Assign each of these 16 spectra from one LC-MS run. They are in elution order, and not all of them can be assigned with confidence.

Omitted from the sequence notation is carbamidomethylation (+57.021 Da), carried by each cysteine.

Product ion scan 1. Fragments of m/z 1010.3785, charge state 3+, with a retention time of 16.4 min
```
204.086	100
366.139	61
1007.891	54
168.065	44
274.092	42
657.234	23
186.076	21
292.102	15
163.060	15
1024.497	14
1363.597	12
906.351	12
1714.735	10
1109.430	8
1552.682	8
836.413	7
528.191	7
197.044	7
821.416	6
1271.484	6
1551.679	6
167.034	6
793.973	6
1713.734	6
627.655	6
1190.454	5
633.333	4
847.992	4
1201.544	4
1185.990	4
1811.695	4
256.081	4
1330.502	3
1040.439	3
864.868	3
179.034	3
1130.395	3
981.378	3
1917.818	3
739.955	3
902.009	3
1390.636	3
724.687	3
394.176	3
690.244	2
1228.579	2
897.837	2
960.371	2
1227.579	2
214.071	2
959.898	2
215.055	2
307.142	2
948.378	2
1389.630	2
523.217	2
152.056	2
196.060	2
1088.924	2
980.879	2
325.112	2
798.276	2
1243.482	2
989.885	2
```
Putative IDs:
1) NETHSICTACDESCK, glycosylated (about 1216 Da of glycan, composition uncertain), taking the precursor as the M+1 isotope peak [90%]
Identified fragments: 168.065 -> HexNAc-2H2O; 186.076 -> HexNAc-H2O; 204.086 -> HexNAc; 307.142 -> y2; 366.139 -> HexHexNAc; 394.176 -> y3; 523.217 -> y4; 528.191 -> Hex2HexNAc; 657.234 -> y11-NH3^2; 739.955 -> Y2^3; 793.973 -> Y3^3; 798.276 -> y6; 847.992 -> Y4^3; 902.009 -> Y5^3; 906.351 -> Y0^2; 1007.891 -> Y1^2; 1109.430 -> Y2^2; 1130.395 -> y9; 1190.454 -> Y3^2; 1243.482 -> y10; 1271.484 -> b11-H2O; 1330.502 -> y11; 1811.695 -> Y0

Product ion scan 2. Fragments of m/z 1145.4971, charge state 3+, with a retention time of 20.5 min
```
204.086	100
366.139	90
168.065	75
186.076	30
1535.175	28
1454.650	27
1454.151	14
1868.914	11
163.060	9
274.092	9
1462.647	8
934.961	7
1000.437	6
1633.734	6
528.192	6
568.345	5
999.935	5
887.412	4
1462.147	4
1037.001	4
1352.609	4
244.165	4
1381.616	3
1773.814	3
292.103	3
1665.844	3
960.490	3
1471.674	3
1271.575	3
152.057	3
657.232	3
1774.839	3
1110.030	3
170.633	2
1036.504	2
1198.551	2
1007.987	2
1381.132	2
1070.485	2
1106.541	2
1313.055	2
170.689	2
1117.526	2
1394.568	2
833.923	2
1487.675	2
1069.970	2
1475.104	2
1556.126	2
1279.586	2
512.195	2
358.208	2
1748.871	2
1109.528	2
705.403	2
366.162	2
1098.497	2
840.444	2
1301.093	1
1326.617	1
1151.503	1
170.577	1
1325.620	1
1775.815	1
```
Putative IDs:
1) VTGLNCTTNHPINPK carrying about 1769 Da of N-glycan of unsettled composition [90%]
Identified fragments: 168.065 -> HexNAc-2H2O; 186.076 -> HexNAc-H2O; 204.086 -> HexNAc; 244.165 -> y2; 358.208 -> y3; 366.139 -> HexHexNAc; 512.195 -> HexHexNAcFuc; 528.192 -> Hex2HexNAc; 568.345 -> y5; 705.403 -> y6; 934.961 -> Y1^2; 1007.987 -> Y1+Fuc^2; 1036.504 -> Y2^2; 1037.001 -> Y2^2 13C; 1098.497 -> b10; 1109.528 -> Y2+Fuc^2; 1110.030 -> Y2+Fuc^2 13C; 1117.526 -> Y3^2; 1198.551 -> Y4^2; 1279.586 -> Y5^2; 1665.844 -> Y0; 1868.914 -> Y1

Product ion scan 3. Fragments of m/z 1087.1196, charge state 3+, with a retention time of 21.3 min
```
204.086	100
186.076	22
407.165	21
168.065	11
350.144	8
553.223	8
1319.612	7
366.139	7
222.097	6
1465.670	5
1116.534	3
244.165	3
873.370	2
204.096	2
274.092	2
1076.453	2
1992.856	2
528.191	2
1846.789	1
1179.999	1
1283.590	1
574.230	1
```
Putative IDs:
1) NECGILADPK plus an N-glycan near 2143 Da; its composition is open [90%]
Identified fragments: 168.065 -> HexNAc-2H2O; 186.076 -> HexNAc-H2O; 204.086 -> HexNAc; 244.165 -> y2; 366.139 -> HexHexNAc; 528.191 -> Hex2HexNAc; 574.230 -> b5; 873.370 -> b8; 1116.534 -> Y0; 1319.612 -> Y1; 1465.670 -> Y1+Fuc; 1846.789 -> Y4

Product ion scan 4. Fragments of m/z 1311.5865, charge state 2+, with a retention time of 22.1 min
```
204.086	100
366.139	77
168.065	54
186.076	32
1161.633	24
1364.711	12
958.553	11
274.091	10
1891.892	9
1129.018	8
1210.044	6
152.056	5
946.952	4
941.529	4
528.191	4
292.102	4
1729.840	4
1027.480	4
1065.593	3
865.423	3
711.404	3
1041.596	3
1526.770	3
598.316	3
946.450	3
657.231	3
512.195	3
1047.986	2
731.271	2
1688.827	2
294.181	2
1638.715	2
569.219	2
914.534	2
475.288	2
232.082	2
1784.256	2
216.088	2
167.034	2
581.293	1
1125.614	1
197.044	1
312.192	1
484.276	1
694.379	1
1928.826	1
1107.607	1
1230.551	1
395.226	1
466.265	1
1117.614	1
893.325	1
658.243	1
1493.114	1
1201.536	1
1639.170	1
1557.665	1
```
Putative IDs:
1) TPLTANITK plus an N-glycan near 1664 Da; its composition is open [90%]
Identified fragments: 168.065 -> HexNAc-2H2O; 186.076 -> HexNAc-H2O; 204.086 -> HexNAc; 294.181 -> b3-H2O; 312.192 -> b3; 366.139 -> HexHexNAc; 395.226 -> b4-H2O; 466.265 -> b5-H2O; 475.288 -> y4; 484.276 -> b5; 528.191 -> Hex2HexNAc; 581.293 -> b6-NH3; 598.316 -> b6; 694.379 -> b7-NH3; 711.404 -> b7; 958.553 -> Y0; 1161.633 -> Y1; 1364.711 -> Y2; 1526.770 -> Y3; 1688.827 -> Y4

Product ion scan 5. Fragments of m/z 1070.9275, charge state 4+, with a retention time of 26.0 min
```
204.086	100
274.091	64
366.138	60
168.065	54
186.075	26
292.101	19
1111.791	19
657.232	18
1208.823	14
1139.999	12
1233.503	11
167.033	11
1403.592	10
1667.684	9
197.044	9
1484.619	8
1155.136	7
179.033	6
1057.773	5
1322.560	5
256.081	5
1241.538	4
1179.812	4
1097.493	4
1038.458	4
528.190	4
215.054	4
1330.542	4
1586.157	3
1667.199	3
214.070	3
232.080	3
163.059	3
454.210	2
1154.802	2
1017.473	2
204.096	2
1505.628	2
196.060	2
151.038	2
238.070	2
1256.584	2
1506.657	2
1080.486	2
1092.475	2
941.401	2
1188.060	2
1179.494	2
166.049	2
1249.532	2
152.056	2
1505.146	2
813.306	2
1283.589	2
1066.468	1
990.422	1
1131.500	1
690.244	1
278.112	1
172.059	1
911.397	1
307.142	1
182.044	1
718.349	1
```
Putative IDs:
1) KCGN(+2204.77)CSLTTLKDEDFCK [90%]
Identified fragments: 168.065 -> HexNAc-2H2O; 186.075 -> HexNAc-H2O; 204.086 -> HexNAc; 274.091 -> NeuAc-H2O; 292.101 -> NeuAc; 307.142 -> y2; 366.138 -> HexHexNAc; 454.210 -> y3; 528.190 -> Hex2HexNAc; 657.232 -> HexHexNAcNeuAc; 813.306 -> y6; 941.401 -> y7; 1038.458 -> Y0^2; 1139.999 -> Y1^2; 1241.538 -> Y2^2; 1256.584 -> y10; 1322.560 -> Y3^2; 1403.592 -> Y4^2; 1484.619 -> Y5^2

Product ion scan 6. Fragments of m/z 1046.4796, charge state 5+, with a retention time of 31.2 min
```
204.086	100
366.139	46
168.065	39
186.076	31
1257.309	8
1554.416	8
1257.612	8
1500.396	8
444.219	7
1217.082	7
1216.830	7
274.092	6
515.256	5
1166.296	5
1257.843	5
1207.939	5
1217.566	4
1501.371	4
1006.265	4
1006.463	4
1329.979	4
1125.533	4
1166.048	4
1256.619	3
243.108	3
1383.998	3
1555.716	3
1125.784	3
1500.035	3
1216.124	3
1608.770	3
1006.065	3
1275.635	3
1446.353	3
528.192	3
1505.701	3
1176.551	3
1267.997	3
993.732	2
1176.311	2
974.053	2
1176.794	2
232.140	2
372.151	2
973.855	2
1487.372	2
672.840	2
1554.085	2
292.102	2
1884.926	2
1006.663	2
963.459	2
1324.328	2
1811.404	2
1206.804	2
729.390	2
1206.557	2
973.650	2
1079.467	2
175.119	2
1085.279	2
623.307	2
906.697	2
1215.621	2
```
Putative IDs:
1) NQELEDNVHISPNGSIITIVGTRPSNHGTYR, glycosylated (about 1810 Da of glycan, composition uncertain) [90%]
Identified fragments: 168.065 -> HexNAc-2H2O; 175.119 -> y1; 186.076 -> HexNAc-H2O; 204.086 -> HexNAc; 243.108 -> b2; 366.139 -> HexHexNAc; 372.151 -> b3; 528.192 -> Hex2HexNAc; 623.307 -> y11^2; 672.840 -> y12^2; 729.390 -> y13^2; 1079.467 -> b9; 1207.939 -> Y1^3; 1256.619 -> Y1+Fuc^3; 1275.635 -> Y2^3; 1811.404 -> Y1^2

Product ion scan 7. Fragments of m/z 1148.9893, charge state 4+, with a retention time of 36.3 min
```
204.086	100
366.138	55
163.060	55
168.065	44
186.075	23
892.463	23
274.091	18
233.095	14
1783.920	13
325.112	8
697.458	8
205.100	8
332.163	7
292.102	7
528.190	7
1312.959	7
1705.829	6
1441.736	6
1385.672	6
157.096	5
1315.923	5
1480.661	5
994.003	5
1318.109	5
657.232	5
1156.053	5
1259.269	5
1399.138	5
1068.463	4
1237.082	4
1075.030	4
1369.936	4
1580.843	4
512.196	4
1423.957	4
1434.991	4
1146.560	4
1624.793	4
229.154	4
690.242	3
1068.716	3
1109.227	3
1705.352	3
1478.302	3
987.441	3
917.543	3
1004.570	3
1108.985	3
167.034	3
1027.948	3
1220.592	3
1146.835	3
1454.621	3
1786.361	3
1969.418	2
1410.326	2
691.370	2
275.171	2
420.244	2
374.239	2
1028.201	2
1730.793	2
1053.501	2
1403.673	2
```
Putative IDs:
1) IYNWSGYPLLVQK carrying about 3010 Da of N-glycan of unsettled composition, taking the precursor as the M+2 isotope peak [90%]
Identified fragments: 168.065 -> HexNAc-2H2O; 186.075 -> HexNAc-H2O; 204.086 -> HexNAc; 275.171 -> y2; 366.138 -> HexHexNAc; 374.239 -> y3; 512.196 -> HexHexNAcFuc; 528.190 -> Hex2HexNAc; 697.458 -> y6; 892.463 -> Y1^2; 917.543 -> y8; 994.003 -> Y2^2; 1004.570 -> y9; 1075.030 -> Y3^2; 1156.053 -> Y4^2; 1237.082 -> Y5^2; 1580.843 -> Y0; 1783.920 -> Y1

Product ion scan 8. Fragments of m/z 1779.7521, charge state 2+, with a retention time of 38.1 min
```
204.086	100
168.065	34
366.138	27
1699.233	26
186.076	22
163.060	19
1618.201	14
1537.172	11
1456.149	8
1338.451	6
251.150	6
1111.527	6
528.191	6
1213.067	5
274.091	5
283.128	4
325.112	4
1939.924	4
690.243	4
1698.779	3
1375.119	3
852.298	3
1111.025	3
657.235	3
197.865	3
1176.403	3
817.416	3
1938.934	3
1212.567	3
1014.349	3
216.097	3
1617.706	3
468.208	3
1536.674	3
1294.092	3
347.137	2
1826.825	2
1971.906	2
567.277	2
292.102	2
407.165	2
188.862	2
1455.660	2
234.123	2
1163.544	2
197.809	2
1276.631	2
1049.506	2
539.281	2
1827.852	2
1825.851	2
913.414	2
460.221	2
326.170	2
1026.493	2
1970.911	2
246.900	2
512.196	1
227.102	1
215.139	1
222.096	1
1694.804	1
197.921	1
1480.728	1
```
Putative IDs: no peptide assigned

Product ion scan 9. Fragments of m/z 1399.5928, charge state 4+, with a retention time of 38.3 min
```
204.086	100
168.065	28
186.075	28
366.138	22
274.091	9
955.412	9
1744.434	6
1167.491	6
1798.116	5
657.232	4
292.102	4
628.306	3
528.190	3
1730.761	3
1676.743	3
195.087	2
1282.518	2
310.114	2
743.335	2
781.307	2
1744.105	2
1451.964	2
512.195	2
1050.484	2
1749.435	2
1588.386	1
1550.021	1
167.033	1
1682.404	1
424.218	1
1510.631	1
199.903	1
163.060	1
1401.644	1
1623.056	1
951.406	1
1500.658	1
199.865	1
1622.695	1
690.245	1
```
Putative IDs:
1) GHDLNEDGLVSWEEYKNATYGYVLDDPDPDDGFNYK with an N-glycan of about 1445 Da, composition not settled [90%]
Identified fragments: 168.065 -> HexNAc-2H2O; 186.075 -> HexNAc-H2O; 195.087 -> b2; 204.086 -> HexNAc; 292.102 -> b3-H2O; 310.114 -> b3; 366.138 -> HexHexNAc; 424.218 -> y3; 512.195 -> HexHexNAcFuc; 528.190 -> Hex2HexNAc; 628.306 -> y5; 743.335 -> y6; 781.307 -> b7; 951.406 -> b9; 955.412 -> y8; 1050.484 -> b10; 1167.491 -> y10; 1282.518 -> y11; 1451.964 -> Y1^3; 1500.658 -> Y1+Fuc^3; 1510.631 -> y13; 1676.743 -> y29-H2O^2

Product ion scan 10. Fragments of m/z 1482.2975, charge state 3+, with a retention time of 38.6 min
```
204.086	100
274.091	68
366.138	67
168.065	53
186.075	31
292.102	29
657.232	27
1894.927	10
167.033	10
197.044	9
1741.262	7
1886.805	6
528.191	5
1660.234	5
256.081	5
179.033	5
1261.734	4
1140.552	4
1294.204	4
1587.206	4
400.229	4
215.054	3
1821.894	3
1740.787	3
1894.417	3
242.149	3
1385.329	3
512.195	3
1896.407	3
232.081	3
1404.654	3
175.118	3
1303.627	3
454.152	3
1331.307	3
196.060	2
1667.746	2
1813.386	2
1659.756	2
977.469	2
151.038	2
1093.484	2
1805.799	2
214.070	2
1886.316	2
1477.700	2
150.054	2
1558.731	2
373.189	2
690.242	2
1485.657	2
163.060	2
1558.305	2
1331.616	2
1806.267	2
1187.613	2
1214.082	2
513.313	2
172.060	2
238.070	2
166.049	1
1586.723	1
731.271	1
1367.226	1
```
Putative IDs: unknown

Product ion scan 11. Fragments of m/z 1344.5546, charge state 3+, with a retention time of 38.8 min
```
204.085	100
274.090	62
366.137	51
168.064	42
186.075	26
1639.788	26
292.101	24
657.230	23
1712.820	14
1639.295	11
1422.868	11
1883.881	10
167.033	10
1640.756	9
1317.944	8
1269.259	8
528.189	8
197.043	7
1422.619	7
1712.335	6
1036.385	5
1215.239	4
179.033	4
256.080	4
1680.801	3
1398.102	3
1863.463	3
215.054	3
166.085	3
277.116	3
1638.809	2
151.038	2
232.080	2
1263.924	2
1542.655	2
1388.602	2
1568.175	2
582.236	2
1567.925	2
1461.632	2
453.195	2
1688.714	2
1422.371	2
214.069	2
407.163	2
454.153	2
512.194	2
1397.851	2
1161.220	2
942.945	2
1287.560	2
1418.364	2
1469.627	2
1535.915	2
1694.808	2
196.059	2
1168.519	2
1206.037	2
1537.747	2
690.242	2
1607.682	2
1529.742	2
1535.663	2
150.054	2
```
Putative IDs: unknown

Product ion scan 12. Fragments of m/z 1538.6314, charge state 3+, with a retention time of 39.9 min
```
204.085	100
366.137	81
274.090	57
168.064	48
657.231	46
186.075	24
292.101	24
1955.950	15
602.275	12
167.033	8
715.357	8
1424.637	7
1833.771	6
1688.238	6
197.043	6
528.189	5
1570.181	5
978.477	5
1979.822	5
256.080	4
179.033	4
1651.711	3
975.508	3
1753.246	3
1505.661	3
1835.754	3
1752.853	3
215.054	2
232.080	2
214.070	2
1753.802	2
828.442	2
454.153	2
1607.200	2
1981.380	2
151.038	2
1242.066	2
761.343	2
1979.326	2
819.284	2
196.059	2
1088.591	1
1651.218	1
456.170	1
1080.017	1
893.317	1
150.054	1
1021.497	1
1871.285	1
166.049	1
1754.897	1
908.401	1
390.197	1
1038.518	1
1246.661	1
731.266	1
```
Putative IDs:
1) YTGN(+2861.00)ASALFILPDQDK [90%]
Identified fragments: 168.064 -> HexNAc-2H2O; 186.075 -> HexNAc-H2O; 204.085 -> HexNAc; 274.090 -> NeuAc-H2O; 292.101 -> NeuAc; 366.137 -> HexHexNAc; 390.197 -> y3; 456.170 -> internal PDQD; 528.189 -> Hex2HexNAc; 602.275 -> y5; 657.231 -> HexHexNAcNeuAc; 715.357 -> y6; 761.343 -> b8-NH3; 828.442 -> y7; 908.401 -> b9-NH3; 975.508 -> y8; 978.477 -> Y1^2; 1021.497 -> b10-NH3; 1038.518 -> b10; 1080.017 -> Y2^2; 1088.591 -> y9; 1242.066 -> Y4^2; 1246.661 -> y11; 1955.950 -> Y1

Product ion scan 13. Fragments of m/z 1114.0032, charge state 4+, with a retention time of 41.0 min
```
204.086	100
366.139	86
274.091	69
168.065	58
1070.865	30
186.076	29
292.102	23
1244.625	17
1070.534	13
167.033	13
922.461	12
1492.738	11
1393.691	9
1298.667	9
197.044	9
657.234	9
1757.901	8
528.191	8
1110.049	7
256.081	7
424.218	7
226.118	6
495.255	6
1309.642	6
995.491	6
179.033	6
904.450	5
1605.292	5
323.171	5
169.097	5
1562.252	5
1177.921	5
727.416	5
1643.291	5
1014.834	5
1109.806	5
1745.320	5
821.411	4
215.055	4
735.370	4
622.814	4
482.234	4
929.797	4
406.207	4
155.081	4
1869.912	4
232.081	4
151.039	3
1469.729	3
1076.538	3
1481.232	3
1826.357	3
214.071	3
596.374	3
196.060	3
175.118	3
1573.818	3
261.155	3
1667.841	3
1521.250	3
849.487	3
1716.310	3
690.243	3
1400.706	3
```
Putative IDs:
1) AIIQGLMPDQN(+2059.73)YTVQIIAYNK [90%]
Identified fragments: 168.065 -> HexNAc-2H2O; 186.076 -> HexNAc-H2O; 204.086 -> HexNAc; 261.155 -> y2; 274.091 -> NeuAc-H2O; 292.102 -> NeuAc; 366.139 -> HexHexNAc; 406.207 -> y3-H2O; 424.218 -> y3; 495.255 -> y4; 528.191 -> Hex2HexNAc; 596.374 -> b6; 657.234 -> HexHexNAcNeuAc; 727.416 -> b7; 849.487 -> y7; 922.461 -> b9-NH3; 1298.667 -> Y1^2; 1481.232 -> Y3^2; 1562.252 -> Y4^2; 1643.291 -> Y5^2

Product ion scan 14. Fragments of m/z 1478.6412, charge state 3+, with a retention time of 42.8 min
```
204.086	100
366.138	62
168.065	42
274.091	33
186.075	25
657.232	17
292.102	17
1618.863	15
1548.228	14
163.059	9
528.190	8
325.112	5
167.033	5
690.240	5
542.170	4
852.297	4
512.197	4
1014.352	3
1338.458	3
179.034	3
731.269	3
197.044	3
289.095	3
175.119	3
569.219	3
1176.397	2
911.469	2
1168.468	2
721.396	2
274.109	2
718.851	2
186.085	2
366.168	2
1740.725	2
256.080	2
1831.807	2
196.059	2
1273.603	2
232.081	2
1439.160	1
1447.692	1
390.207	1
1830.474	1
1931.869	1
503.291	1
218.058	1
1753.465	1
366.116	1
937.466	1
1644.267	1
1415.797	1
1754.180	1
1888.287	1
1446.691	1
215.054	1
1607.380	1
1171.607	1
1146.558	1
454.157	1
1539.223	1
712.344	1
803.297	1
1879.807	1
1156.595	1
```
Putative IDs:
1) CGALQGLYTTVDFGTGSNITDAFLSQR with an N-glycan of about 1541 Da, composition not settled, taking the precursor as the M+1 isotope peak [90%]
Identified fragments: 168.065 -> HexNAc-2H2O; 175.119 -> y1; 186.075 -> HexNAc-H2O; 186.085 -> internal QG; 204.086 -> HexNAc; 218.058 -> b2; 289.095 -> b3; 366.138 -> HexHexNAc; 390.207 -> y3; 503.291 -> y4; 528.190 -> Hex2HexNAc; 721.396 -> y6; 937.466 -> y8; 1146.558 -> b11-H2O; 1446.691 -> Y0^2; 1548.228 -> Y1^2

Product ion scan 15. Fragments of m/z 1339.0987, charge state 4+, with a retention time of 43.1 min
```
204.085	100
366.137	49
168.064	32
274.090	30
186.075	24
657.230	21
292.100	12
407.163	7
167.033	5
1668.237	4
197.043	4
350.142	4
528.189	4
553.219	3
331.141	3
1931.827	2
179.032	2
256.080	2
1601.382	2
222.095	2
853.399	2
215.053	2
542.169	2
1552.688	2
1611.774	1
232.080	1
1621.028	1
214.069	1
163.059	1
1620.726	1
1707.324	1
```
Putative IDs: unidentified

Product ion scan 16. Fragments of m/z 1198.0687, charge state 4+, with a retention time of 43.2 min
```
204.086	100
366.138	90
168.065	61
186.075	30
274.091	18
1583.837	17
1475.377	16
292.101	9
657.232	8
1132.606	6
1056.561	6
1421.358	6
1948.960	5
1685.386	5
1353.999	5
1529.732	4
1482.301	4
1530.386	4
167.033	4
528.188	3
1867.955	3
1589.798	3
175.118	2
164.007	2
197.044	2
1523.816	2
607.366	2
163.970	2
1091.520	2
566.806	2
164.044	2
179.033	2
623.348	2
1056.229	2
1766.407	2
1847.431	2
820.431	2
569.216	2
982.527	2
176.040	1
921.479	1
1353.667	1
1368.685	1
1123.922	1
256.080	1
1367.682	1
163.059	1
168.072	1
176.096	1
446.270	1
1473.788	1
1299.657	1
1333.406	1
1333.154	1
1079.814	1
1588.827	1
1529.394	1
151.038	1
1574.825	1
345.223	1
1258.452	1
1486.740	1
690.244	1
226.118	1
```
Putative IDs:
1) LSLHRPALEDLLLGSEANLTCTLTGLR plus an N-glycan near 1826 Da; its composition is open [90%]
Identified fragments: 168.065 -> HexNAc-2H2O; 175.118 -> y1; 186.075 -> HexNAc-H2O; 204.086 -> HexNAc; 345.223 -> y3; 366.138 -> HexHexNAc; 446.270 -> y4; 528.188 -> Hex2HexNAc; 566.806 -> b10^2; 607.366 -> b5; 623.348 -> b11^2; 820.431 -> y7; 921.479 -> y8; 1056.229 -> Y1^3; 1056.561 -> Y1^3 13C; 1123.922 -> Y2^3; 1132.606 -> b10; 1482.301 -> Y0^2; 1583.837 -> Y1^2; 1685.386 -> Y2^2; 1766.407 -> Y3^2; 1847.431 -> Y4^2

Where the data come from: Proteins digested either in solution (ISD) or by protein aggregation capture (PAC); optional plasma pretreatments coded SMSC and RPR; LC-MS/MS proteomics. Proteins were cut into peptides with trypsin. Fragmentation type: HCD.